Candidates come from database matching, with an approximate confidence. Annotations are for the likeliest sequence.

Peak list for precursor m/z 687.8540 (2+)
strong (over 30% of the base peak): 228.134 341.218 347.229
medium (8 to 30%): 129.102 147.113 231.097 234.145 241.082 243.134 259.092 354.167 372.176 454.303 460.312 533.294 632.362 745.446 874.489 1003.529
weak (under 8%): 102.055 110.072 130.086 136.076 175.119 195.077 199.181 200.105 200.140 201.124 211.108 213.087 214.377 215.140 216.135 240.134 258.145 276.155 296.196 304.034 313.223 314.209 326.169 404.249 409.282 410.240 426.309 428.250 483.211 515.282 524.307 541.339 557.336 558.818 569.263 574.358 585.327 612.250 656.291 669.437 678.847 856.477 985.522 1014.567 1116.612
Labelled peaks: 147.113 (y1 +K) | 276.155 (y2 +E) | 404.249 (y3 +K) | 533.294 (y4 +E) | 632.362 (y5 +V) | 745.446 (y6 +I) | 874.489 (y7 +E) | 1003.529 (y8 +E) | 1116.612 (y9 +L) | 259.092 (b2 +EE) | 372.176 (b3 +L) | 129.102 (y1-H2O) | 130.086 (y1-NH3) | 258.145 (y2-H2O) | 515.282 (y4-H2O) | 856.477 (y7-H2O) | 985.522 (y8-H2O) | 241.082 (b2-H2O) | 354.167 (b3-H2O) | 483.211 (b4-H2O) | 612.250 (b5-H2O) | 102.055 (a1) | 231.097 (a2) | 678.847 (precursor-H2O^2)
Peptide: EELEEIVEKEK
Certainty: 0.99
Other possibilities: none
Modifications: none | Calculated monoisotopic mass: 1373.6926 Da | Mass error: +0.6 ppm | Cleavages seen: 9 of 10 | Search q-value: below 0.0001 | Protein: DnaJ domain-containing protein (HCBAA847_1001, A0AAI8MMX9) | Protein's organism: Helicobacter cinaedi | Measured neutral mass: 1373.693 Da | Order not shown by the fragments: none

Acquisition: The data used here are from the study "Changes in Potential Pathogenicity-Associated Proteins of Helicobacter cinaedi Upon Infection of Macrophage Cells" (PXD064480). organism=Helicobacter cinaedi CCUG 18818 = ATCC BAA-847. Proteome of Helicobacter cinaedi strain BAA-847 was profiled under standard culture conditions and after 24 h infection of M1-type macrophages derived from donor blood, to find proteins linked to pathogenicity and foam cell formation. Experimental condition: strain: ATCC BAA-847. Enzyme used for proteolysis: trypsin. MS/MS acquired on Q Exactive HF.